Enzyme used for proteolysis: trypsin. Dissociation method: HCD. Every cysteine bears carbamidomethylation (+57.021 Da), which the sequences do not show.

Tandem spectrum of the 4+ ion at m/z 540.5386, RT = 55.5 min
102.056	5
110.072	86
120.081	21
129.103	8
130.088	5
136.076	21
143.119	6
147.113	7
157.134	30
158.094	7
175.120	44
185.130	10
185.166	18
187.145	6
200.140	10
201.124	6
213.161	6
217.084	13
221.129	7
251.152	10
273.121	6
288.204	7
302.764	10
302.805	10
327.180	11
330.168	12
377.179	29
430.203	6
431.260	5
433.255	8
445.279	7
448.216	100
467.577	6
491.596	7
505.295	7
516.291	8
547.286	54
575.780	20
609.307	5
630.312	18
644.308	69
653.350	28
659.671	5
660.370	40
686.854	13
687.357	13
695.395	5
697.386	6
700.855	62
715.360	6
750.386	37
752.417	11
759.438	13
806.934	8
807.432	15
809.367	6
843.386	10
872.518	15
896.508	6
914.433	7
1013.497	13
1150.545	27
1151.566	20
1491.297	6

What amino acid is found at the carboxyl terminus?
Arginine, i.e. R.

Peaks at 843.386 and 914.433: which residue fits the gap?
Peak-to-peak difference 71.047; matches alanine (A), residue mass 71.037.

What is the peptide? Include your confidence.
1) ALDREEEAVHHLVLVASDR, very high

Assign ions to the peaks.
ion	m/z
imm E	102.056
imm H	110.072
a2	157.134
y1-NH3	158.094
y1	175.120
b2	185.130
LV-CO internal	185.166
LV internal	213.161
HL internal	251.152
y2-NH3	273.121
y3	377.179
y4-H2O	430.203
y4	448.216
b12³⁺	467.577
y9²⁺	505.295
y5	547.286
b10²⁺	575.780
b11²⁺	644.308
y6	660.370
b12²⁺	700.855
b13²⁺	750.386
y7	759.438
b14²⁺	806.934
b14²⁺ 13C	807.432
b7	843.386
y8	872.518
b8	914.433
b9	1013.497
b10	1150.545

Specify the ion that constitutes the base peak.
The peak at m/z 448.216 comes from y4, that is, the last 4 residues (ASDR), charge 1+.